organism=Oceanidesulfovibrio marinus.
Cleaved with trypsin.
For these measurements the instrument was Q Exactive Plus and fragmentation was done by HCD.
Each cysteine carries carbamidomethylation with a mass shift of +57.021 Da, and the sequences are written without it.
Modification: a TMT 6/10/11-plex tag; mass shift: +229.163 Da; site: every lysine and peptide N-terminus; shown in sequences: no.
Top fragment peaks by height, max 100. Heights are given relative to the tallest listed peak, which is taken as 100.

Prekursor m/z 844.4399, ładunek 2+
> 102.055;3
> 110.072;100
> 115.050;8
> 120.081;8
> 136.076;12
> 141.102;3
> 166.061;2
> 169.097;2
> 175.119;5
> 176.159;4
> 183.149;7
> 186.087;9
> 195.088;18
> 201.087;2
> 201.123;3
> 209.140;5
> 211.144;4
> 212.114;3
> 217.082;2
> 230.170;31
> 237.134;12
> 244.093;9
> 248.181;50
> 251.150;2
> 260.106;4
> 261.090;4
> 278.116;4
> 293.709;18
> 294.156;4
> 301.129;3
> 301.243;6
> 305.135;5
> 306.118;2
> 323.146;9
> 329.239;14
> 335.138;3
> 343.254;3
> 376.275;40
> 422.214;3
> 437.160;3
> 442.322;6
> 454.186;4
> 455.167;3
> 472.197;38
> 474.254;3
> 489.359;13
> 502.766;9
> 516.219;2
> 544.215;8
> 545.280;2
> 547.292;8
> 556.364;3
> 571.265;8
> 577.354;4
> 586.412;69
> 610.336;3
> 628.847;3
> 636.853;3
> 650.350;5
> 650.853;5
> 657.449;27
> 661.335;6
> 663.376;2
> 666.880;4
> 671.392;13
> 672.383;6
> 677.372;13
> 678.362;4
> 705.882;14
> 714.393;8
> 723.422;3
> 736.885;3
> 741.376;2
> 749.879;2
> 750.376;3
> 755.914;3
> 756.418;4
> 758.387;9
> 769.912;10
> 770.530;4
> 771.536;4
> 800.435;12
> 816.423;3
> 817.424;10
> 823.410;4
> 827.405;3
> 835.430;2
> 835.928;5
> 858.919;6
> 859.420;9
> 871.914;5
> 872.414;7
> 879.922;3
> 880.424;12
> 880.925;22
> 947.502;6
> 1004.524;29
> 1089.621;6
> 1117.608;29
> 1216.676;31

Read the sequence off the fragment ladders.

Precursor: m/z 844.4399; charge: 2+; neutral mass: 1686.865 Da.

y ladder, starting at 19.018 for water plus a proton, read from the C-terminus:
y2 278.116: +259.098 = a gap, perhaps C(+57.02) + V, or M + Q
y3 335.138: +57.022 = G
y4 472.197: +137.059 = H
y5 571.265: +99.068 = V
y7 741.376: +170.111 = a gap, perhaps A + V, or G + L/I
Last y -> MH+ (whole peptide): 946.50 = a stretch of undetermined residues

b ladder, starting at 1.007 for a proton, read from the N-terminus:
b1 329.239: +328.232 = V with the terminal +229.16
b2 442.322: +113.083 = L/I
b3 556.364: +114.042 = N
b4 671.392: +115.028 = D
b5 800.435: +129.043 = E
b6 947.502: +147.067 = F
b7 1004.524: +57.022 = G
b8 1117.608: +113.084 = L/I
b9 1216.676: +99.068 = V

So far the sequence reads VLNDEFGLVHG[gap 259.098], with masses in place of the unread parts. Leu and Ile weigh the same, so both are written L.

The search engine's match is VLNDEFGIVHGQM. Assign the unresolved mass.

- QM: calculated 259.099, observed 259.098
The peptide's calculated mass is 1686.860 Da.

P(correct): 99%
Peak identities: imm. H = 110.072 | y4 = 472.197 | b9 = 1216.676 | intact tag = 230.170 | b7 = 1004.524 | b8 = 1117.608 | b11 2+ = 705.882 | b1 = 329.239 | b10 2+ = 677.372 | b4 = 671.392 | b5 = 800.435 | b12 2+ = 769.912 | internal-HGQ = 323.146 | imm. F = 120.081 | y5 = 571.265 | a1 = 301.243 | b6 = 947.502 | b2 = 442.322 | prec-NH3 2+ = 835.928 | y2-NH3 = 261.090 | internal-VHG = 294.156 | y2-H2O = 260.106 | y4-H2O = 454.186 | y2 = 278.116 | b3 = 556.364 | internal-VHGQ = 422.214 | y4-NH3 = 455.167 | imm. E = 102.055 | y3 = 335.138 | y7 = 741.376 | prec-H2O 2+ = 835.430